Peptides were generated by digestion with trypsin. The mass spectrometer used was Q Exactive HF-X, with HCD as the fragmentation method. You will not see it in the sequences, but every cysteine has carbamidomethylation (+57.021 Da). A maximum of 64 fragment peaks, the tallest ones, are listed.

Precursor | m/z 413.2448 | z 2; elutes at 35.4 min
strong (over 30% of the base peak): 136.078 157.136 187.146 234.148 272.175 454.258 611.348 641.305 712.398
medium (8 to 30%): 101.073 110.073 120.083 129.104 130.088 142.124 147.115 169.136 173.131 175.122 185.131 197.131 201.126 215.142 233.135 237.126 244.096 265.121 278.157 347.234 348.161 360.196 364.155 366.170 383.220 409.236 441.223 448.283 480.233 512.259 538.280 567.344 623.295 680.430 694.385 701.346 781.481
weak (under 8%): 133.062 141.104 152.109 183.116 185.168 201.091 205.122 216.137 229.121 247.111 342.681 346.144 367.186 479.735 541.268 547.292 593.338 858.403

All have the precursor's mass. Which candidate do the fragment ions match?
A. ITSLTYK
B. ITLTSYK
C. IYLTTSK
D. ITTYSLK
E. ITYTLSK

The answer is ITYTLSK, option E. Matching the b and y ions to the spectrum gives 4 for A, 4 for B, 3 for C, 5 for D and 7 for E.

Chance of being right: 0.99
Matched peaks:
- y1, 147.115
- y2, 234.148
- y3, 347.234
- y4, 448.283
- y5, 611.348
- y6, 712.398
- b2, 215.142
- y1-18, 129.104
- y1-17, 130.088
- y2-18, 216.137
- y5-18, 593.338
- y6-18, 694.385
- b2-18, 197.131
- b3-18, 360.196
- a2, 187.146
- int TYT-18, 348.161
- int TYT, 366.170
- immonium Y, 136.078